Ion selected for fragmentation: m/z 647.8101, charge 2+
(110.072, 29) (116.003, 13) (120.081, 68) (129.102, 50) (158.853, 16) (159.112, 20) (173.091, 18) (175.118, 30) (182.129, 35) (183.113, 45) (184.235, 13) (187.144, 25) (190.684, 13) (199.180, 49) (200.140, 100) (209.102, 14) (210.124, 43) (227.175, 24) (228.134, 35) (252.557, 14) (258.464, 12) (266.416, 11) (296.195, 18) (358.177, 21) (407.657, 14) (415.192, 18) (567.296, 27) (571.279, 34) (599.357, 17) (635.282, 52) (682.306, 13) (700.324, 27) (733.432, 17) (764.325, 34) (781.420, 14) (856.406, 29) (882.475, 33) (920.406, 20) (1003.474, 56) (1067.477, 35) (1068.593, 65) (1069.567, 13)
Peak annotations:
y(1) 175.118
y(5) 635.282
y(6) 764.325
y(8) 920.406
y(9) 1067.477
b(2) 228.134
y(5)-CH4SO 571.279
y(6)-CH4SO 700.324
b(2)-H2O 210.124
b(3)-NH3 358.177
b(4)-NH3 415.192
a(2) 200.140
F immonium 120.081
Shortlist:
1. QVFGVEPDM(ox)TR (confidence 99%)
Formula: C55H87N15O19S
Error: +2.6 ppm
Explained intensity: 42%
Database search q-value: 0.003
Source protein: Peptidase M20 dimerisation domain-containing protein (ASPBRDRAFT_37634, A0A1L9V3I0)
Organism: Aspergillus brasiliensis
Observed mass: 1293.606 Da

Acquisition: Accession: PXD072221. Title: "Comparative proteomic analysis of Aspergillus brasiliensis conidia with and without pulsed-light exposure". Biological source: Aspergillus brasiliensis CBS 101740. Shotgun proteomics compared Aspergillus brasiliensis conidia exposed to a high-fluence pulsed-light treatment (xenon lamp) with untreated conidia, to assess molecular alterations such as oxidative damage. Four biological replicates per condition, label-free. Proteins briefly migrated in SDS-PAGE, excised as a single band, cysteines alkylated, trypsin digested; label-free LC-MS/MS on a Q Exactive HF. Conditions of this sample: strain: CBS 101740; material: conidia; treatment: pulsed light; dose: 1.24 J/cm2. Digestion was done with trypsin. The peptides were measured on Q Exactive HF.